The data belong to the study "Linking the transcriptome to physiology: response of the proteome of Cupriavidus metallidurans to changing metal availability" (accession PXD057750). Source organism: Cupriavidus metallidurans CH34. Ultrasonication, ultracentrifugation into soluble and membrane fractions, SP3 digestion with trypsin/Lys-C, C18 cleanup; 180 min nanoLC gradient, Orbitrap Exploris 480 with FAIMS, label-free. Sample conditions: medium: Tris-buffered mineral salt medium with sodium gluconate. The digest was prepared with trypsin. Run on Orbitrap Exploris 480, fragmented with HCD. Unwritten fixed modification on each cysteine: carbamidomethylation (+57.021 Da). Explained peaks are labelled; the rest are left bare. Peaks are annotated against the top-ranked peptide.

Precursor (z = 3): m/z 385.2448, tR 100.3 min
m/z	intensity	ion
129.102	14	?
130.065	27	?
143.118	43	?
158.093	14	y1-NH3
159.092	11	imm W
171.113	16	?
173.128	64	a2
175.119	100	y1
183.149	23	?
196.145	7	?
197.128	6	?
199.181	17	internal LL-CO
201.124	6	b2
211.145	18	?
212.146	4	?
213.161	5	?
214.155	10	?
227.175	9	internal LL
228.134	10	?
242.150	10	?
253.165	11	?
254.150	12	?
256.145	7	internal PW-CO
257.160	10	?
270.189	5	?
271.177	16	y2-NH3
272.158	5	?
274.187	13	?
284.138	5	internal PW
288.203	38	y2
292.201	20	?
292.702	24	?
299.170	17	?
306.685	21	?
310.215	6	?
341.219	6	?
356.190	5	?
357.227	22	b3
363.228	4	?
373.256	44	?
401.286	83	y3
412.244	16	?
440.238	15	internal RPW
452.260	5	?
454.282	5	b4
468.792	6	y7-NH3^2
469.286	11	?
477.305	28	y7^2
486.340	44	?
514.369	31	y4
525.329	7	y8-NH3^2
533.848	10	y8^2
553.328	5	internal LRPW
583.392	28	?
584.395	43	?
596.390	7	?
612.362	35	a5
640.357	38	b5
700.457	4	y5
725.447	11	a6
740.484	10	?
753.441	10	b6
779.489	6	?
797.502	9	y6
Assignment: SLRPWLLLR, 99%
Matched intensity: 52%
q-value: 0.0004
Source protein: Glutathione S-transferase (gst, Q1LS12)
Species: Cupriavidus metallidurans
Neutral mass: 1152.713 Da